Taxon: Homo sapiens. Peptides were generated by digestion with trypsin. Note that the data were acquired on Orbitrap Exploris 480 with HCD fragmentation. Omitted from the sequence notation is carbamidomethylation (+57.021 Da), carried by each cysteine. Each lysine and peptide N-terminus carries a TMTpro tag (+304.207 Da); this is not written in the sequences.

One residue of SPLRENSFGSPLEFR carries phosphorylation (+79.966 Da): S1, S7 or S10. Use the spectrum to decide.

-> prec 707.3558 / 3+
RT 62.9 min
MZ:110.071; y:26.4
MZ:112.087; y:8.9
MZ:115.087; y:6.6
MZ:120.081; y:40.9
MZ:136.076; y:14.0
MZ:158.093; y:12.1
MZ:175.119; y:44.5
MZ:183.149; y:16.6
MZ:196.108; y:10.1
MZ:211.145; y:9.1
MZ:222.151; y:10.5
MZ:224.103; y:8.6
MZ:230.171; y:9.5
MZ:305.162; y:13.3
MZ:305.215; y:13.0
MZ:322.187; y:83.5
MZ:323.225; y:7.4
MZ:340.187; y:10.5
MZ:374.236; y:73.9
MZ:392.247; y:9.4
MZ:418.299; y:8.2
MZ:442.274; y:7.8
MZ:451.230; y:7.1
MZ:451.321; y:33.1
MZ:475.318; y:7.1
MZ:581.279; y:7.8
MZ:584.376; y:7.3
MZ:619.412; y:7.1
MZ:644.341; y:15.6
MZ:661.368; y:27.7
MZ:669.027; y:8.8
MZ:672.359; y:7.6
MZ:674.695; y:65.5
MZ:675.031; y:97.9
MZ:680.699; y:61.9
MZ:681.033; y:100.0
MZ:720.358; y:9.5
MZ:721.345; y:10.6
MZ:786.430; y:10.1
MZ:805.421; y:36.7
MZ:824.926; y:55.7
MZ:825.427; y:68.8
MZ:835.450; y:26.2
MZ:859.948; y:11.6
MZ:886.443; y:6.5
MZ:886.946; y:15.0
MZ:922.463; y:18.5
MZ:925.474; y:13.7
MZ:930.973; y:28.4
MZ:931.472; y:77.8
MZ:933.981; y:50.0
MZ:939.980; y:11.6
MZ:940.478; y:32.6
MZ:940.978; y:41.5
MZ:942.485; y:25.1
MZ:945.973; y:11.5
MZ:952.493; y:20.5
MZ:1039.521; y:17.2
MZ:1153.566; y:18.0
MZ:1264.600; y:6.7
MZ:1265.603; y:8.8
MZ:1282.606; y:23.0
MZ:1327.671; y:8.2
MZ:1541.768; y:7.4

The modification is placed on S1, which gives S[+79.9663]PLRENSFGSPLEFR. Evidence: y14²⁺ at 824.926, y10 at 1153.566 and y11 at 1282.606. Fits S1. Does not fit S7. y7 at 805.421, y14²⁺ at 824.926 and y11 at 1282.606 will fit S1 but will not fit S10.

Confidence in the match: 99%
Peaks accounted for: imm(R-NH3) 112.087, imm(F) 120.081, y1-NH3 158.093, y1 175.119, y2-NH3 305.162, cleaved tag 305.215, y2 322.187, internal PLE 340.187, y3 451.230, b3-H3PO4 584.376, y5-NH3 644.341, y5 661.368, prec-H3PO4³⁺ 674.695, prec-H3PO4³⁺ isotope 675.031, b10-H2O²⁺ 721.345, b12-H3PO4²⁺ 786.430, y7 805.421, y14²⁺ 824.926, y14²⁺ isotope 825.427, y8 952.493, y9 1039.521, y10 1153.566, y11-H2O 1264.600, y11-H2O isotope 1265.603, y11 1282.606